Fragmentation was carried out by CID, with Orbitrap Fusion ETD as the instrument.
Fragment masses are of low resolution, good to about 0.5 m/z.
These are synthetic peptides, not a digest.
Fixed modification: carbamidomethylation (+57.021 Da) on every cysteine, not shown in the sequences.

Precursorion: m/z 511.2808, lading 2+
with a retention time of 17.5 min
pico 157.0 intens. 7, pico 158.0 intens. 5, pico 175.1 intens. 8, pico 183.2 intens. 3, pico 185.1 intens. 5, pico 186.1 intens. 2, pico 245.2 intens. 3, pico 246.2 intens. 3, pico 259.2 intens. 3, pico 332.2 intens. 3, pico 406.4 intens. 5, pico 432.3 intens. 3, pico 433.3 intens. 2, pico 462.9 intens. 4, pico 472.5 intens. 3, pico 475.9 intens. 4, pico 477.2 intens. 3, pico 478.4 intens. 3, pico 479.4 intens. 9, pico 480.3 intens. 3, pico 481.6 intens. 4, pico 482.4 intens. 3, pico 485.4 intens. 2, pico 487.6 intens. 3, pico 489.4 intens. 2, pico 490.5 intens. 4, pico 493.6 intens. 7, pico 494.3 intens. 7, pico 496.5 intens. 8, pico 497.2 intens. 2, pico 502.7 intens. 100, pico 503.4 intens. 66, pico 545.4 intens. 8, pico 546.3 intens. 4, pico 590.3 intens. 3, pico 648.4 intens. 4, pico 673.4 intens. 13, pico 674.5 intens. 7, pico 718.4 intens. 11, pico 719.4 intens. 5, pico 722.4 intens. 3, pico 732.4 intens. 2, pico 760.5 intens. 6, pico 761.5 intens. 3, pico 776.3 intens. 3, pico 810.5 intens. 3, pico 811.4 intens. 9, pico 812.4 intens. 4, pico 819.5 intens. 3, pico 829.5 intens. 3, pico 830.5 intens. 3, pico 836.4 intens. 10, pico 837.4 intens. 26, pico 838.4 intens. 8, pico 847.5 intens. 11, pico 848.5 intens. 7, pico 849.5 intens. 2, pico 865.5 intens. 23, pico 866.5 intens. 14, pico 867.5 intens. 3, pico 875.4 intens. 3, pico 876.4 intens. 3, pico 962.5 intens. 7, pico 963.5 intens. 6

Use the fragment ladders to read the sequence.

Neutral precursor mass: 1020.547 Da, from m/z 511.2808 at charge 2+.

The y series is read from the C-terminus and starts from water plus a proton (19.018):
y1 175.1: +156.1 = R
y 590.3: +415.2 = unidentified residues
y 718.4: +128.1 = perhaps K/Q, or A + G (order unknown)
y 865.5: +147.1 = F
Intact peptide (MH+) less the final y ion: 156.1 = R

From the N-terminus, the b series, with one proton (1.007) as its origin:
b 432.3: +431.3 = unidentified residues
b 545.4: +113.1 = L/I
b 673.4: +128.0 = K/Q
b 760.5: +87.1 = S
b 847.5: +87.0 = S
MH+ - H2O - last b ion: 156.0 = R

Result: RF{128.1}L(K/Q)SSR, incomplete where a mass is shown. Mass does not tell L from I, so L stands for either.

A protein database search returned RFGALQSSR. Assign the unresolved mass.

Gap 128.1 -> GA (128.059)
The whole peptide comes to 1020.546 Da, against 1020.547 measured.

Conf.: 99%
Fragment ions: y1+ 175.1 | y5+ 590.3 | y7+ 718.4 | y8+ 865.5 | b4+ 432.3 | b5+ 545.4 | b6+ 673.4 | b7+ 760.5 | b8+ 847.5 | y2-NH3+ 245.2 | y3-NH3+ 332.2 | b8-H2O+ 829.5 | b8-NH3+ 830.5 | a7+ 732.4 | a8+ 819.5 | precursor-H2O++ 502.7 | b5+ isotope 546.3 | b6+ isotope 674.5 | y7+ isotope 719.4 | b7+ isotope 761.5 | y8+ isotope 866.5